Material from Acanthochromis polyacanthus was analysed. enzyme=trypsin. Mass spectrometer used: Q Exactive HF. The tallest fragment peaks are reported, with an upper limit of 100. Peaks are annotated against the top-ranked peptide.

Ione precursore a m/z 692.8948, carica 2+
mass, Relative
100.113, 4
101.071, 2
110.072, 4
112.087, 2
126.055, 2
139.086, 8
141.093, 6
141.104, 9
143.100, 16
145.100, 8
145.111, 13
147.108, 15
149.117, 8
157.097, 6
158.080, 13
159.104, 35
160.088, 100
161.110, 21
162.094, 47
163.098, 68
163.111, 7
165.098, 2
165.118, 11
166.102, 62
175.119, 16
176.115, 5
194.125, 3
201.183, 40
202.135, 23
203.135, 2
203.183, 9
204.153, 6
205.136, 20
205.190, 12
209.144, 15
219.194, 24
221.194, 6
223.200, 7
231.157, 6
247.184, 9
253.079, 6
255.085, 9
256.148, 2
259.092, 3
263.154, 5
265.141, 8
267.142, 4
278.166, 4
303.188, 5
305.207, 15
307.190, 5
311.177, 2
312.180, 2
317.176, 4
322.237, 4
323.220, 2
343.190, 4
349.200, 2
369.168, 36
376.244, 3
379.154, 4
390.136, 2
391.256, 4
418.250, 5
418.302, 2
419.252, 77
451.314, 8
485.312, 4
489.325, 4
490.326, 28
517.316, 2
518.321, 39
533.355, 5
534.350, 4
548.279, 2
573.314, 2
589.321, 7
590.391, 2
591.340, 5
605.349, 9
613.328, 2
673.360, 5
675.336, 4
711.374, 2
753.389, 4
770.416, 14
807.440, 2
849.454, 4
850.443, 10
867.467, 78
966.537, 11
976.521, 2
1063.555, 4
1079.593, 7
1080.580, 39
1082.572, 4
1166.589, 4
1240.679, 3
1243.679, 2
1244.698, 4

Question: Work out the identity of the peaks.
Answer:
175.12,y1
673.36,y7
770.42,y8
867.47,y9
966.54,y10
419.25,b1
518.32,b2
753.39,y8-NH3
849.45,y9-H2O
850.44,y9-NH3
391.26,a1
490.33,a2
112.09,R-NH3 immonium

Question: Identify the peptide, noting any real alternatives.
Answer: {"[iTRAQ8plex]-NVPPPISGGSR": "secure, 99%"}